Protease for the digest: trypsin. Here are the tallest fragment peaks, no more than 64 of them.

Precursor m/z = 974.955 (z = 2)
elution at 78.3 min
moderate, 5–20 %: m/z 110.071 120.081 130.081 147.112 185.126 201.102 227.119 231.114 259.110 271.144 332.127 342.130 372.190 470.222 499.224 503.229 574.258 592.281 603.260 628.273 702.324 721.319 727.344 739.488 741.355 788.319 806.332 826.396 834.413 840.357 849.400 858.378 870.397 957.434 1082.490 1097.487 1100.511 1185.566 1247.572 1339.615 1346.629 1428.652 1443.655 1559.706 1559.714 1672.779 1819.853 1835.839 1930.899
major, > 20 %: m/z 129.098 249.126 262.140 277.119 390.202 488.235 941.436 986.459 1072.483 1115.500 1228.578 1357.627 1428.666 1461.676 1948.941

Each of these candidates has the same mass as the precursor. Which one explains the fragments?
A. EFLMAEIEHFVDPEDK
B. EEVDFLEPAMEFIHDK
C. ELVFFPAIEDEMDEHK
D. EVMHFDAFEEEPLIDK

It is A, EFLMAEIEHFVDPEDK.

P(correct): 99%
Peak annotations: y1 147.112; y2 262.140; y4 488.235; y5 603.260; y6 702.324; y7 849.400; y8 986.459; y9 1115.500; y10 1228.578; y11 1357.627; y12 1428.666; y13 1559.706; y14 1672.779; y15 1819.853; b2 277.119; b3 390.202; b5 592.281; b6 721.319; b7 834.413; b9 1100.511; b10 1247.572; b11 1346.629; b12 1461.676; y4-H2O 470.222; y9-H2O 1097.487; y11-H2O 1339.615; b2-H2O 259.110; b3-H2O 372.190; b4-H2O 503.229; b9-H2O 1082.490; b12-H2O 1443.655; a2 249.126; int MAE 332.127; int DPE 342.130; imm H 110.071; imm F 120.081